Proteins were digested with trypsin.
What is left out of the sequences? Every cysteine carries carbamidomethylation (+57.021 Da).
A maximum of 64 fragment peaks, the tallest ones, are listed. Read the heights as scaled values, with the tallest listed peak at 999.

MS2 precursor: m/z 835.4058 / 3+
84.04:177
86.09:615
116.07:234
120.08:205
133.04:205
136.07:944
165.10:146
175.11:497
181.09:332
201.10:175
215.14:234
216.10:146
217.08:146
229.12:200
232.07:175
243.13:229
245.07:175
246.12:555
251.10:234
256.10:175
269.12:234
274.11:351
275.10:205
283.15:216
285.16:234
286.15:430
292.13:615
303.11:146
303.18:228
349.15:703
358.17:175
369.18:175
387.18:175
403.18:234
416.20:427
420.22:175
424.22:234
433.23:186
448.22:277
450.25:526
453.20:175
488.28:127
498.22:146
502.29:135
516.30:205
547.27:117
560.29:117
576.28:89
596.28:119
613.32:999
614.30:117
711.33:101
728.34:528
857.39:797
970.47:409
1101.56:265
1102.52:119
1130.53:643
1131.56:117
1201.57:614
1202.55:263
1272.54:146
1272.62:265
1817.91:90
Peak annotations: 175.11 y1 | 303.18 y2 | 450.25 y3 | 613.32 y4 | 728.34 y5 | 857.39 y6 | 970.47 y7 | 1130.53 y8 | 1201.57 y9 | 1272.54 y10 | 292.13 b2 | 349.15 b3 | 448.22 b4 | 547.27 b5 | 286.15 y2-NH3 | 433.23 y3-NH3 | 596.28 y4-NH3 | 711.33 y5-NH3 | 275.10 b2-NH3 | 1101.56 b11-H2O | 1102.52 b11-NH3 | 420.22 a4 | 215.14 internal TL | 232.07 internal AC | 243.13 internal LE | 245.07 internal ED | 256.10 internal GDT-H2O | 274.11 internal GDT | 285.16 internal QGV | 303.11 internal AAC | 358.17 internal LED | 416.20 internal LAAC | 86.09 imm(L/I) | 120.08 imm(F)
Leading candidate: YQGVVGLEGDTLAACLEDYFQR
Certainty: 0.99
PTMs: only the fixed ones
Calculated mass: 2503.1689 Da
Mass error: +10.6 ppm
Share of listed intensity explained: 64%
Cleavages seen: 14 of 21